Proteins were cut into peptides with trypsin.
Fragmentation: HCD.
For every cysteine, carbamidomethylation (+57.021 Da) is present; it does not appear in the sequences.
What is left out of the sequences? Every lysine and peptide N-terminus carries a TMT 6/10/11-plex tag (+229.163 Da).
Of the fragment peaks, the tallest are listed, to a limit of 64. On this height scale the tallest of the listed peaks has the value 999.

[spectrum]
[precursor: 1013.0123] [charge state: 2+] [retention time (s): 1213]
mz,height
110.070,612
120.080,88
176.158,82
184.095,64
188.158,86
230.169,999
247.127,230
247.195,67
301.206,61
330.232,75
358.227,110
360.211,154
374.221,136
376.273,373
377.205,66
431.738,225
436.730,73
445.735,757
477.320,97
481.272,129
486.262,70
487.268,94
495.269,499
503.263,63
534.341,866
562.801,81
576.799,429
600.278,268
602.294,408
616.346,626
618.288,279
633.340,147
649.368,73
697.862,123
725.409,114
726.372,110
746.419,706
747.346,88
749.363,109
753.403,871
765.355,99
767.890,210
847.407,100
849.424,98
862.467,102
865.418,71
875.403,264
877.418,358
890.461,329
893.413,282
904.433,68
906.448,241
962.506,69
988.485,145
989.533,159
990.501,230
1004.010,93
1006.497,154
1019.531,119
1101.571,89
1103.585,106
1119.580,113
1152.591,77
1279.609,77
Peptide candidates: unassigned
Observed mass: 2024.010 Da